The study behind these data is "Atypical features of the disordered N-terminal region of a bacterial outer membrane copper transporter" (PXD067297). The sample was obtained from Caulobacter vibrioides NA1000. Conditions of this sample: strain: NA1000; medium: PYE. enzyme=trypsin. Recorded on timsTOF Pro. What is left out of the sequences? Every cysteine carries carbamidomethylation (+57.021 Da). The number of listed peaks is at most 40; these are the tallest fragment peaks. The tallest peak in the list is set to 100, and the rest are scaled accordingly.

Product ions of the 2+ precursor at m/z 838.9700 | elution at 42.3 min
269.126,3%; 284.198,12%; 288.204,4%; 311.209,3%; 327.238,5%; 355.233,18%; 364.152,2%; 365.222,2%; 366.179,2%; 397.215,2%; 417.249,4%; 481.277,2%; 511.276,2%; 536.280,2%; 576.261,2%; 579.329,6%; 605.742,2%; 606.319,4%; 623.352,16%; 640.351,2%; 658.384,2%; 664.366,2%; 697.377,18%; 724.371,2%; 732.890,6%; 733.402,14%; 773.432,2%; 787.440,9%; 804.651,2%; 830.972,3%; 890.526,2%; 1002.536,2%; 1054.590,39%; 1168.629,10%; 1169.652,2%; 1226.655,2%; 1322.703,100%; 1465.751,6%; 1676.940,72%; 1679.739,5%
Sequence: LVAAPGNPGIEAVAELR, 0.99
Modifications: none
Monoisotopic mass: 1675.9257 Da
Intensity explained: 85%
Backbone bonds with an ion: 9 of 16
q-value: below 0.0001
Interpreted peaks: internal PGN at 269.126, b3 at 284.198, y2 at 288.204, a4 at 327.238, b4 at 355.233, internal PGNP at 366.179, y3 at 417.249, internal PGNPGI at 536.280, b7-NH3 at 606.319, b7 at 623.352, y6 at 658.384, y14^2 at 697.377, y15-NH3^2 at 724.371, y15^2 at 732.890, y16-H2O^2 at 773.432, y7 at 787.440, b10 at 890.526, b11-NH3 at 1002.536, y10 at 1054.590, y11 at 1168.629, y13 at 1322.703, precursor at 1676.940